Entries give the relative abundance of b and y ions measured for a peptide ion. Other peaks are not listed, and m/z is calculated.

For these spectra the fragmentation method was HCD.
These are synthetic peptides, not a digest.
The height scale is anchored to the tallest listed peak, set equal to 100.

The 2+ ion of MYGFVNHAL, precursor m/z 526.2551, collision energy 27
132.102[4] "y1",
203.139[1] "y2",
295.111[25] "b2",
340.198[9] "y3",
350.692[1] "y6++",
352.133[12] "b3",
425.189[1] "b7++",
454.241[11] "y4",
460.735[9] "y8++",
499.201[2] "b4",
553.309[15] "y5",
700.378[10] "y6",
757.399[100] "y7",
849.371[1] "b7",
920.462[35] "y8"

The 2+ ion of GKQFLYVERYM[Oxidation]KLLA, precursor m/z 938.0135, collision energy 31
186.124[47] "b2",
314.182[57] "b3",
316.223[7] "y3",
444.318[21] "y4",
461.251[39] "b4",
574.335[37] "b5",
716.358[15] "b11++",
737.398[22] "b6",
780.406[54] "b12++",
781.426[23] "y12++",
836.466[18] "b7",
836.948[100] "b13++",
845.455[10] "y13++",
893.490[62] "b14++",
910.518[9] "y7",
1039.560[20] "y8",
1121.610[13] "b9",
1138.629[23] "y9",
1284.674[9] "b10",
1301.692[50] "y10",
1414.776[23] "y11",
1561.845[16] "y12"

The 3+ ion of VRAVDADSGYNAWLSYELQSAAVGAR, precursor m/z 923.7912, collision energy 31
175.119[22] "y1",
246.156[7] "y2",
303.178[70] "y3",
327.214[3] "b3",
402.246[27] "y4",
426.282[7] "b4",
473.283[41] "y5",
541.309[19] "b5",
544.320[35] "y6",
574.770[17] "b11++",
610.289[49] "b12++",
612.346[6] "b6",
631.352[78] "y7",
703.328[14] "b13++",
727.373[26] "b7",
759.411[75] "y8",
759.870[19] "b14++",
803.386[5] "b15++",
814.405[12] "b8",
871.427[22] "b9",
872.495[56] "y9",
1001.537[54] "y10",
1034.490[23] "b10",
1148.533[19] "b11",
1164.601[46] "y11",
1219.570[76] "b12",
1251.633[100] "y12",
1364.717[40] "y13",
1405.650[23] "b13",
1518.734[11] "b14",
1550.796[11] "y14",
1605.766[6] "b15"

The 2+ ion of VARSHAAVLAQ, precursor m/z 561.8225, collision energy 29
147.076[34] "y1",
171.113[1] "b2",
218.114[30] "y2",
276.156[1] "b5++",
311.675[8] "b6++",
331.198[7] "y3",
347.193[56] "b7++",
396.727[100] "b8++",
414.246[1] "b4",
430.266[2] "y4",
453.269[43] "b9++",
476.770[1] "y9++",
488.788[21] "b10++",
501.303[1] "y5",
551.305[4] "b5",
622.342[4] "b6",
693.379[10] "b7",
792.448[24] "b8",
905.532[19] "b9",
952.532[1] "y9",
976.569[15] "b10"

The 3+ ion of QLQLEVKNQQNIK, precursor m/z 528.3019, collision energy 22
147.113[4] "y1",
242.150[14] "b2",
260.197[1] "y2",
315.682[1] "y5++",
370.208[3] "b3",
372.704[4] "y6++",
436.751[25] "y7++",
477.274[2] "b8++",
483.293[1] "b4",
486.285[65] "y8++",
502.298[6] "y4",
550.807[79] "y9++",
607.349[100] "y10++",
612.335[3] "b5",
630.357[3] "y5",
671.378[65] "y11++",
711.404[2] "b6",
718.896[1] "b12++",
727.920[10] "y12++",
744.400[9] "y6",
872.495[2] "y7"

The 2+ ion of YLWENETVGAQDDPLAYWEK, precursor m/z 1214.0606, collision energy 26
147.113[2] "y1",
276.155[4] "y2",
277.155[4] "b2",
462.235[33] "y3",
463.234[5] "b3",
592.277[10] "b4",
625.298[28] "y4",
696.335[16] "y5",
706.320[4] "b5",
835.362[8] "b6",
906.472[54] "y7",
936.410[8] "b7",
1021.499[16] "y8",
1035.478[9] "b8",
1075.987[12] "y18++",
1136.526[14] "y9",
1264.584[21] "y10",
1335.622[18] "y11",
1392.643[100] "y12",
1491.711[22] "y13",
1592.759[28] "y14",
1721.802[8] "y15",
1835.845[11] "y16",
1964.887[5] "y17"

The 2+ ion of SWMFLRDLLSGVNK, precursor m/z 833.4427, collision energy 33
147.113[35] "y1",
261.156[100] "y2",
274.119[72] "b2",
360.224[10] "y3",
405.159[13] "b3",
417.246[24] "y4",
504.278[39] "y5",
552.228[6] "b4",
581.807[5] "b9++",
617.362[10] "y6",
631.367[9] "y11++",
696.887[15] "y12++",
730.446[11] "y7",
821.413[4] "b6",
845.473[5] "y8",
936.440[22] "b7",
1001.574[10] "y9",
1049.524[23] "b8",
1114.658[6] "y10",
1162.608[38] "b9",
1249.640[16] "b10",
1261.726[15] "y11",
1306.661[51] "b11",
1392.767[12] "y12",
1405.730[52] "b12",
1519.773[22] "b13"

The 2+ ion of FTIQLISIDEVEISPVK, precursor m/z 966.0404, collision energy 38
147.113[24] "y1",
246.181[11] "y2",
249.123[54] "b2",
343.234[83] "y3",
362.207[16] "b3",
430.266[100] "y4",
490.266[25] "b4",
543.350[32] "y5",
603.350[10] "b5",
672.393[29] "y6",
771.461[16] "y7",
785.440[3] "y14++",
900.504[14] "y8",
1015.531[24] "y9",
1128.615[12] "y10",
1215.647[47] "y11",
1328.731[25] "y12",
1441.815[9] "y13"